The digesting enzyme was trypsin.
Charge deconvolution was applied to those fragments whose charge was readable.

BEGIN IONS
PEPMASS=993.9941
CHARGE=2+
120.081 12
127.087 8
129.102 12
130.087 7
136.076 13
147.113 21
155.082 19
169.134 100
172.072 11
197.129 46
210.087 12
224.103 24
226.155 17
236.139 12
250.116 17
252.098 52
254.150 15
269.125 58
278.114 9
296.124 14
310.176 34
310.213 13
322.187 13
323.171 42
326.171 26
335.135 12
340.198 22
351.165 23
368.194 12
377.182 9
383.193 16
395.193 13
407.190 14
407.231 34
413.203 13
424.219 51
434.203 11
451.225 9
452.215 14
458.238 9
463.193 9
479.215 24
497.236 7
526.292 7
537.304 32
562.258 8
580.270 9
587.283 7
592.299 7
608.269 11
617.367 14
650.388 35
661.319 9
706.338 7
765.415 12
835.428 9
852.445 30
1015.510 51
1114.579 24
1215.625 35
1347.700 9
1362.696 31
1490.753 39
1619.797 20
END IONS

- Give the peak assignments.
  {"147.11": "y1+", "310.18": "y2+", "424.22": "y3+", "537.30": "y4+", "650.39": "y5+", "765.42": "y6+", "852.45": "y7+", "1015.51": "y8+", "1114.58": "y9+", "1215.63": "y10+", "1362.70": "y11+", "1490.75": "y13+", "1619.80": "y14+", "172.07": "b2+", "269.13": "b3+", "368.19": "b4+", "497.24": "b5+", "129.10": "y1-H2O+", "130.09": "y1-NH3+", "407.19": "y3-NH3+", "252.10": "b3-NH3+", "351.17": "b4-NH3+", "608.27": "b7-NH3+", "340.20": "a4+", "127.09": "int(GP-CO)", "155.08": "int(GP)", "169.13": "int(PV-CO)", "197.13": "int(PV)", "254.15": "int(GPV)", "278.11": "int(NY)", "326.17": "int(PVE)", "377.18": "int(GAFT)", "383.19": "int(GPVE)", "479.22": "int(YSDL)", "120.08": "immonium F", "136.08": "immonium Y"}

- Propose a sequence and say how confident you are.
  NGPVEGAFTVYSDLLNYK (0.99)

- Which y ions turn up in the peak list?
  y1, y2, y3, y4, y5, y6, y7, y8, y9, y10, y11, y13 and y14.

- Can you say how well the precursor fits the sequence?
  theoretical_mz=993.9940; error=+0.1 ppm.